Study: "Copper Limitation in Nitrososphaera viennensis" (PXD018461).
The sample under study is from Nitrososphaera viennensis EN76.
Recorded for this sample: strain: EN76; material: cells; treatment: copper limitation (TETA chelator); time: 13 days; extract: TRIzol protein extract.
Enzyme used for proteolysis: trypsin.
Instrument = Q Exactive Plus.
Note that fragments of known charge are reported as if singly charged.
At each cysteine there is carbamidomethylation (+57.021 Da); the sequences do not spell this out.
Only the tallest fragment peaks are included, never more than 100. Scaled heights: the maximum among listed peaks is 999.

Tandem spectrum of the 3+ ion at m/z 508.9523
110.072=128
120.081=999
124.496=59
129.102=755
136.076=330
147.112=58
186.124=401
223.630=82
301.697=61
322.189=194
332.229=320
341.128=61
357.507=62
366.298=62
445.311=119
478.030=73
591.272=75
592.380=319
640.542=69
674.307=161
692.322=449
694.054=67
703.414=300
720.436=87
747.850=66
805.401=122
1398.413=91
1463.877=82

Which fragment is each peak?
y1 +K (147.112); y3 +GK (332.229); y4 +I (445.311); y5 +F (592.380); y6 +Q (720.436); b5 (591.272); b6 +T (692.322); b7 +L (805.401); y1-18 (129.102); y6-17 (703.414); b6-18 (674.307); int. GK (186.124); imm F (120.081)

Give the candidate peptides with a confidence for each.
KFGEETLQFIGKK 0.99

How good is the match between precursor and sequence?
Error +0.2 ppm vs. calculated m/z 508.9522.